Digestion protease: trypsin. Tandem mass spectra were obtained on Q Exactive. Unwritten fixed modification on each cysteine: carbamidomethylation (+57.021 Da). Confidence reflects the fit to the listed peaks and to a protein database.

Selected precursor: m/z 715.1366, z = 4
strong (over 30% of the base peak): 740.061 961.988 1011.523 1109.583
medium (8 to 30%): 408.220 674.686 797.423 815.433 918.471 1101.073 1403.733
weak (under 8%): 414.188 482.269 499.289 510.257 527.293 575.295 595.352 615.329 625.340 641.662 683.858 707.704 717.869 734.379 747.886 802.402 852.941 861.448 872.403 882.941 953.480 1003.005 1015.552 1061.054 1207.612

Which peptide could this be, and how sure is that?
ILENGIPVVSNQVQHSIVDMRPQQR (confidence 0.99)

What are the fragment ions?
  408.220 y6^2
  510.257 b5-NH3
  615.329 y10^2
  641.662 y16^3
  674.686 y17^3
  683.858 y11^2
  707.704 y18^3
  740.061 y19^3
  747.886 y12^2
  797.423 y13^2
  815.433 y6
  852.941 y14-NH3^2
  861.448 y14^2
  918.471 y15^2
  953.480 y16-NH3^2
  961.988 y16^2
  1003.005 y17-NH3^2
  1011.523 y17^2
  1061.054 y18^2
  1101.073 y19-NH3^2
  1109.583 y19^2